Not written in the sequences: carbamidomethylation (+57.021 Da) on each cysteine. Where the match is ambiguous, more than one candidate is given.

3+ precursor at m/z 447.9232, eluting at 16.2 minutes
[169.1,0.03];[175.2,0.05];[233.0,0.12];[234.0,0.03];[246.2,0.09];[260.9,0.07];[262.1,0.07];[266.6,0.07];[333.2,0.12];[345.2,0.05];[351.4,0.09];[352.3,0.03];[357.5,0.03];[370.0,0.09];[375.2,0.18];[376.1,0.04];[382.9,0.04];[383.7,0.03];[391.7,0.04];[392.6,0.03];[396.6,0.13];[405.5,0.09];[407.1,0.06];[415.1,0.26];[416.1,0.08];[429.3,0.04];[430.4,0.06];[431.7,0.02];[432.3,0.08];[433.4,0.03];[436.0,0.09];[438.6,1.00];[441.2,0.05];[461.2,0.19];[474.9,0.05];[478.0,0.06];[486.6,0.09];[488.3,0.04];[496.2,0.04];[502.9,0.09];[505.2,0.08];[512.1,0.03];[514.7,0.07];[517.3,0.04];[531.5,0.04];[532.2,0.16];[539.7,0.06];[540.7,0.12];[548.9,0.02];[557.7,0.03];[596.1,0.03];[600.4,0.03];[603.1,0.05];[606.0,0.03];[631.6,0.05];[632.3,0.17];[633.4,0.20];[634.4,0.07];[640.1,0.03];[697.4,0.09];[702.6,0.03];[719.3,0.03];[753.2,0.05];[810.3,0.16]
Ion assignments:
438.6	y(8)++
461.2	y(4)
810.3	b(7)
532.2	y(5)
333.2	y(3)
540.7	b(10)++
486.6	y(9)++
405.5	b(7)++
370.0	b(3)
697.4	b(6)
432.3	b(8)-H2O++
262.1	y(2)
175.2	y(1)
Likeliest peptide: KIQPETIAQASR
Confidence: near certain, 99%
Modified residues: none
Chemical formula: C57H100N18O19
Monoisotopic mass: 1340.7412 Da
Share of listed intensity explained: 42%
Cleavages seen: 8 of 11
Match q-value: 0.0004
Protein match: tRNA uridine 5-carboxymethylaminomethyl modification enzyme MnmG (mnmG, A0A2T5IIG2)
Residues: 594-605
Species: Trichococcus patagoniensis

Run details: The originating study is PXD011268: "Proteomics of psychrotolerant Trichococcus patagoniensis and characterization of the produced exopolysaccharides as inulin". Species: Trichococcus patagoniensis. Conditions of this sample: strain: DSM 18806T; material: cells; treatment: growth at 0 °C; extract: French press lysate, in-gel tryptic digest; fraction: gel slice b. Digested with trypsin. Spectra from LTQ Orbitrap, fragmentation method CID. MS2 resolution: low (0.5 m/z tolerance).